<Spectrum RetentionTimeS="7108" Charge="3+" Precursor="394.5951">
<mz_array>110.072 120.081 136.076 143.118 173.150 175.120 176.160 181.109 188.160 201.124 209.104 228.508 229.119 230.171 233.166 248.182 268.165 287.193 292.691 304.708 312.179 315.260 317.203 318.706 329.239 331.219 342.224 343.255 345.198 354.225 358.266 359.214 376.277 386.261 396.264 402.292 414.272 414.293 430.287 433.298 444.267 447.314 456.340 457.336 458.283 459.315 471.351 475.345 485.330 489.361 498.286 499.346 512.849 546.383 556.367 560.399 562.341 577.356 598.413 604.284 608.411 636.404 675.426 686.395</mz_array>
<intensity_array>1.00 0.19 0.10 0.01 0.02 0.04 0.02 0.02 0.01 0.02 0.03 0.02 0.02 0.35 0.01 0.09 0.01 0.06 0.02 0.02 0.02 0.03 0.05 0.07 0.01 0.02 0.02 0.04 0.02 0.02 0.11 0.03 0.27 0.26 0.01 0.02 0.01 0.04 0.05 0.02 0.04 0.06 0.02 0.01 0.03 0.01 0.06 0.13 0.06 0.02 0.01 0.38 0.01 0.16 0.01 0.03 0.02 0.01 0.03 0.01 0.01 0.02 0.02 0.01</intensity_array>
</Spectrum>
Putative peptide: (tmt)-GVLHAVK(tmt)
Confidence: very high, 99%
Could also be: n/a
Formula: C49[13C]8H98N12[15N]2O12 | Calculated monoisotopic mass: 1180.7698 Da | Bonds covered: 6 of 6 | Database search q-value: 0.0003 | Species: Saccharomyces cerevisiae | Neutral mass: 1180.763 Da
Matched peaks: [(110.072, "Imm-H"), (181.109, "HA-CO internal"), (209.104, "HA internal"), (230.171, "intact tag"), (287.193, "b(1)"), (318.706, "b(4)++"), (342.224, "y(4)++"), (354.225, "b(5)++"), (358.266, "a(2)"), (376.277, "y(1)"), (386.261, "b(2)"), (457.336, "y(2)-H2O"), (471.351, "a(3)"), (475.345, "y(2)"), (499.346, "b(3)"), (546.383, "y(3)"), (608.411, "a(4)"), (636.404, "b(4)")]

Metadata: The sample is from Saccharomyces cerevisiae. Nuclei isolated with a kit, bead-beaten in urea buffer, reduced, alkylated, methanol/chloroform precipitated, trypsin digested, C18 desalted, TMT labelled and pooled; nano C18 LC, 2 h gradient, Q Exactive HF-X, HCD MS2. The sample: strain: BY4743 (diploid); material: isolated nuclei. enzyme=trypsin.